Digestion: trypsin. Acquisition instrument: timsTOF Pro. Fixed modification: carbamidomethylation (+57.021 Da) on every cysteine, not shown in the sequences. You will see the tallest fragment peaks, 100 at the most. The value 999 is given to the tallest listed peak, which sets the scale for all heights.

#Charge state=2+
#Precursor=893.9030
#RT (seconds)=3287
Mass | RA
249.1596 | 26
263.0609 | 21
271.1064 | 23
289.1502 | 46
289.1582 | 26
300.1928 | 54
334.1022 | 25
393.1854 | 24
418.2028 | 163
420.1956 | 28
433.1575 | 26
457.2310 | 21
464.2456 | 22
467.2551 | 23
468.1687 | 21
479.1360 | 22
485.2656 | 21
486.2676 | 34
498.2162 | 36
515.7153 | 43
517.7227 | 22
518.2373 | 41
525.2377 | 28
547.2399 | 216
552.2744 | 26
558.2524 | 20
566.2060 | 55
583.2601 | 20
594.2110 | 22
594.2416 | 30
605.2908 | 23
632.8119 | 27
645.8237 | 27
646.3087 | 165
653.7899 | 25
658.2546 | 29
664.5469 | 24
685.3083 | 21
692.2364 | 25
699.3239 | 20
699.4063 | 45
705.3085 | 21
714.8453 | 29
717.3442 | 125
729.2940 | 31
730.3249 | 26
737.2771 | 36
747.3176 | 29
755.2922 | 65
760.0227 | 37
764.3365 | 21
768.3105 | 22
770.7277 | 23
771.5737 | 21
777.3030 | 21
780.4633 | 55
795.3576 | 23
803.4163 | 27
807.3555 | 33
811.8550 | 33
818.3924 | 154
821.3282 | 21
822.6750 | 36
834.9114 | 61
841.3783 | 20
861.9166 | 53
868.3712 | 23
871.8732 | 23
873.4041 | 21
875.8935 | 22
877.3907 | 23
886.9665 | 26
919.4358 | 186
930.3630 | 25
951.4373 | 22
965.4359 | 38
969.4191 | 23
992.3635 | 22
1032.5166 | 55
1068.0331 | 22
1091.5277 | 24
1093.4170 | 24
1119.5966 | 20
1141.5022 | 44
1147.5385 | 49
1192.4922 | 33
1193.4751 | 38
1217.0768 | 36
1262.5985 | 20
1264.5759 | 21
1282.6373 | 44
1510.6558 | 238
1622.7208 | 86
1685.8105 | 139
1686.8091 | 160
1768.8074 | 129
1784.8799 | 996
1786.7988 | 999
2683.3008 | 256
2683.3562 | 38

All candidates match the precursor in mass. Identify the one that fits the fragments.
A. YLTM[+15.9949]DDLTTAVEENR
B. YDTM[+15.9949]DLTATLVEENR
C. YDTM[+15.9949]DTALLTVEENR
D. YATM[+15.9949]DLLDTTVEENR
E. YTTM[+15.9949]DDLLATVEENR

A, peptide YLTM[+15.9949]DDLTTAVEENR. Compare the matched b and y ions: 17 for A, 7 for B, 5 for C, 5 for D and 7 for E.

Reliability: 99%
Assigned peaks:
1786.7988	precursor
1510.6558	y13
547.2399	y4
919.4358	y8
646.3087	y5
418.2028	y3
818.3924	y7
717.3442	y6
755.2922	b6
1032.5166	y9
1147.5385	y10
1141.5022	b10
737.2771	b6-H2O
747.3176	y13-NH3 2+
525.2377	b4
289.1582	y2
249.1596	a2
868.3712	b7
969.4191	b8
705.3085	y12 2+
1262.5985	y11
699.3239	y6-H2O